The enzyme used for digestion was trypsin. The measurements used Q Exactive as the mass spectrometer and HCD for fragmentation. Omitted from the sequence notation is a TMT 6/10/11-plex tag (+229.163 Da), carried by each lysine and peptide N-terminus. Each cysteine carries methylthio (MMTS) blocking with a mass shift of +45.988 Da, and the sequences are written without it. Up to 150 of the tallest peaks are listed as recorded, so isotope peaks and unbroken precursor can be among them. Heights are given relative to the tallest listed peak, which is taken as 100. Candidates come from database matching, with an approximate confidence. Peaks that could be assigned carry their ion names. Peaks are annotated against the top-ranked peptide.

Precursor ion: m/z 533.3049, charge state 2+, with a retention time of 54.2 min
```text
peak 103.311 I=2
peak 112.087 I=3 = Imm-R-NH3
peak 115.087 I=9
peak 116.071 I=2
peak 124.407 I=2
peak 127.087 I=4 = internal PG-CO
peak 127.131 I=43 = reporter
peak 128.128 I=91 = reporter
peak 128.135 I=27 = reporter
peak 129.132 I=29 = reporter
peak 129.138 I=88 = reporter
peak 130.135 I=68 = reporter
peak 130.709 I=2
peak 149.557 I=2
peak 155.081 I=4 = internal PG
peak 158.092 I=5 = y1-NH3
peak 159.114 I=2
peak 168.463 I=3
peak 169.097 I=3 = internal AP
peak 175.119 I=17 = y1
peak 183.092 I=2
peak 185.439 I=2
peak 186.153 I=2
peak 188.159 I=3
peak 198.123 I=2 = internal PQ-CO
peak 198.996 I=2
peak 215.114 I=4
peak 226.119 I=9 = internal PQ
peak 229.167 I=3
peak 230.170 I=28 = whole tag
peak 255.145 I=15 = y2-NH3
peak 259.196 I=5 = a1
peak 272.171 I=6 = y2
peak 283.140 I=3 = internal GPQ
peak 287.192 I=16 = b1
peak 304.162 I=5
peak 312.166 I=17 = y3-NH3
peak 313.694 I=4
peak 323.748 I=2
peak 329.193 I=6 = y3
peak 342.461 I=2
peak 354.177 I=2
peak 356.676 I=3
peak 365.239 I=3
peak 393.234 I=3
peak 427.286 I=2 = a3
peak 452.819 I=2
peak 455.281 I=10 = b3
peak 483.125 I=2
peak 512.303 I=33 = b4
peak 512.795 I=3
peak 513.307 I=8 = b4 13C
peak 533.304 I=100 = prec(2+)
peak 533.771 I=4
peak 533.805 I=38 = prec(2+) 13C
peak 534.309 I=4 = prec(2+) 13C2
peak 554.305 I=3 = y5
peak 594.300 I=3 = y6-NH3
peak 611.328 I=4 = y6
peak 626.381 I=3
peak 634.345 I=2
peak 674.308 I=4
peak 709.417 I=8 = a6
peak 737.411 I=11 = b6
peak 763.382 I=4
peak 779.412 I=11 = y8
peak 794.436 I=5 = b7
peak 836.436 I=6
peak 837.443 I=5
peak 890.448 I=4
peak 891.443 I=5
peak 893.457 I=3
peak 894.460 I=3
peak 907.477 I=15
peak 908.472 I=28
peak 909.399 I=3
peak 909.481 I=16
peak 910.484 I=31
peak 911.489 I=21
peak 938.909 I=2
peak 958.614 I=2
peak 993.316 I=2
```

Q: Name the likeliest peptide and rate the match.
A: GAPGPQGPR (98%)

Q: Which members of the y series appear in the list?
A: y1, y2, y3, y5, y6 and y8.

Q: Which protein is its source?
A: Collagen type III alpha 1 chain (COL3A1, G1T8J0), residues 1081 to 1089.

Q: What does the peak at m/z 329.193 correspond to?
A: The peak at m/z 329.193 belongs to y3, i.e. the last 3 residues (GPR), charge 1+.